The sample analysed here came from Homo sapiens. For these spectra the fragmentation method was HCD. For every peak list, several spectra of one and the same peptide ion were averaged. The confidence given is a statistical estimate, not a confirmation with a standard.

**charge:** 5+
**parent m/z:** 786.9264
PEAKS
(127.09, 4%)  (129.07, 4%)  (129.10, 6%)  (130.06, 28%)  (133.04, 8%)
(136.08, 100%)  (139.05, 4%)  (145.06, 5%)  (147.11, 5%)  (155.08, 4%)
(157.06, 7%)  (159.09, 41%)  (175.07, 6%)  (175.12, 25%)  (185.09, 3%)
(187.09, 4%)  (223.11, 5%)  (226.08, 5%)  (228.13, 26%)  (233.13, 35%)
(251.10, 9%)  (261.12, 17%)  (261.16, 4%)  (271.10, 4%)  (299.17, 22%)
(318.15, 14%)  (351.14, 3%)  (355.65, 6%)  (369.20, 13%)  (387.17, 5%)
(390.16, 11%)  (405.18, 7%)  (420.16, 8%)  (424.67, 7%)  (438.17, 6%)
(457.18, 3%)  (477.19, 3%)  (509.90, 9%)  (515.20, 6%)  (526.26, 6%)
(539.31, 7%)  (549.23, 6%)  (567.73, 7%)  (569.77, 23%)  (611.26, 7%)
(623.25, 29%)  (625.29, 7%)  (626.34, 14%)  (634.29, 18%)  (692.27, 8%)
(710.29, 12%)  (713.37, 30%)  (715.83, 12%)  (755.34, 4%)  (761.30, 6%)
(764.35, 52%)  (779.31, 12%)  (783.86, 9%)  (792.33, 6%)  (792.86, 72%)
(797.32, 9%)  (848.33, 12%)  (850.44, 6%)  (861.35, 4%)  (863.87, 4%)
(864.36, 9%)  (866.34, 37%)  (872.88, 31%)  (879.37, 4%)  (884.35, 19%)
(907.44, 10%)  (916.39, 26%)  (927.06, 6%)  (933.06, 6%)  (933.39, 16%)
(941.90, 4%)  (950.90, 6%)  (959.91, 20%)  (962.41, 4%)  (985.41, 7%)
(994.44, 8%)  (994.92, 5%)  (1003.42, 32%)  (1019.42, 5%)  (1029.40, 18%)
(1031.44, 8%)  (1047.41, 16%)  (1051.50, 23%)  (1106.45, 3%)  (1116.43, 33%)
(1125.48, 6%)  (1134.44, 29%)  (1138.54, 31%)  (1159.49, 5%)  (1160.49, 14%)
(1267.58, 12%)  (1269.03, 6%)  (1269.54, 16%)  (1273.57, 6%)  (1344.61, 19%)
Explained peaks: y1+ +R = 175.12 | y3+ +GH = 369.20 | y5+ +GL = 539.31 | y6+ +S = 626.34 | y7+ +S = 713.37 | y8+ +H = 850.44 | y9+ +G = 907.44 | y11+ +GS = 1051.50 | y11++ = 526.26 | y12+ +S = 1138.54 | y12++ = 569.77 | y13+ +E = 1267.58 | y13++ = 634.29 | y14++ +Y = 715.83 | y15++ +P = 764.35 | y15+++ = 509.90 | y16++ +G = 792.86 | y17++ +C[Carbamidomethyl] = 872.88 | y18++ +S = 916.39 | y18+++ = 611.26 | y19++ +S = 959.91 | y20++ +S = 1003.42 | y26++ = 1269.03 | y28+++ +PY = 933.06 | b12+ = 1134.44 | b12++ = 567.73 | y13-H2O++ = 625.29 | y15-H2O++ = 755.34 | y16-H2O++ = 783.86 | y17-H2O++ = 863.87 | y17-NH3++ = 864.36 | y19-H2O++ = 950.90 | y20-NH3++ = 994.92 | y23-H2O++ = 1159.49 | b12-H2O+ = 1116.43 | b16-NH3++ = 761.30 | b19-H2O++ = 861.35 | a12+ = 1106.45 | internal-GP-CO = 127.09 | internal-GS = 145.06 | internal-GP = 155.08 | internal-SS-H2O = 157.06 | internal-SS = 175.07 | internal-SY-CO = 223.11 | internal-GLG = 228.13 | internal-PY-CO = 233.13 | internal-SY = 251.10 | internal-PY = 261.12 | internal-YGP = 318.15 | internal-PYE = 390.16 | internal-SYGP = 405.18 | internal-PYGSGS = 549.23 | immonium C(cam) = 133.04 | immonium Y = 136.08 | immonium W = 159.09 | y28+++ M+1 = 933.39 | y26++ M+1 = 1269.54
Proposed peptide: [Acetyl]-HGSGSGQSSSYGPYGSGSGWSSSC[Carbamidomethyl]GPYESGSGHSSGLGHR (very strong)
Elemental formula: C161H228N52O63S
Theoretical neutral mass: 3929.5956 Da
Intensity explained: 70%
Residues the ladder does not order: H1-G12, P13-Y14, G15-W20, G30-S31, G36-L37, G38-H39